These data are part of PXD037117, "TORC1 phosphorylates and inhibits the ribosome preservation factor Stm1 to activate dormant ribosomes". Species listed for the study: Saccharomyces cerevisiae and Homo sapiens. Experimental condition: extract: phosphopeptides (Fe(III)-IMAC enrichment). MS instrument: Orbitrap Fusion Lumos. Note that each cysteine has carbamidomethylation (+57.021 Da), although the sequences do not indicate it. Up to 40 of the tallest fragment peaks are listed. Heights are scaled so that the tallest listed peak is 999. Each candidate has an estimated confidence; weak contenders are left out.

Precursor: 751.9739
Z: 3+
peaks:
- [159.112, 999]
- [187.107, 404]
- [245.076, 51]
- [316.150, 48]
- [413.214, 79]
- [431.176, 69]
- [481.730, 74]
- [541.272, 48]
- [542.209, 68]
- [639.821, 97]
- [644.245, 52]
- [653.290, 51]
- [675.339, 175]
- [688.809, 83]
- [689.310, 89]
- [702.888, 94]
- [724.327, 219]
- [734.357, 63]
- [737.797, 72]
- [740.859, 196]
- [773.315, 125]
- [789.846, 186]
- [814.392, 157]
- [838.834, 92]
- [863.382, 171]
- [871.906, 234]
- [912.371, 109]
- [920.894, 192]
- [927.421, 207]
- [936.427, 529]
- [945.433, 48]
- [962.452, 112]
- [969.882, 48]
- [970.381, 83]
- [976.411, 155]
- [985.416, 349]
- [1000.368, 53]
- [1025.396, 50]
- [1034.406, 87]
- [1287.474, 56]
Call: SVEDFMAAMQRVS(+79.97)T(+79.97)QHEK - confident
Mods: phosphorylation on S13 and phosphorylation on T14; Elemental formula: C87H142N26O36P2S2; Monoisotopic mass: 2252.8997 Da; Precursor mass error: +0.1 ppm; Share of listed intensity explained: 61%
Peak identities:
a2	159.112
b2	187.107
int(ED)	245.076
b3	316.150
y3	413.214
b4	431.176
y4	541.272
y10-H3PO4++	653.290
y11-H3PO4++	688.809
y11-H3PO4++ isotope	689.310
y12-H3PO4++	724.327
y11++	737.797
y12++	773.315
y13-H3PO4++	789.846
y13++	838.834
y14-H3PO4++	863.382
y14++	912.371
y15-H3PO4++	920.894
y15++	969.882
y15++ isotope	970.381
y16-H3PO4++	985.416
y16-H2O++	1025.396
y16++	1034.406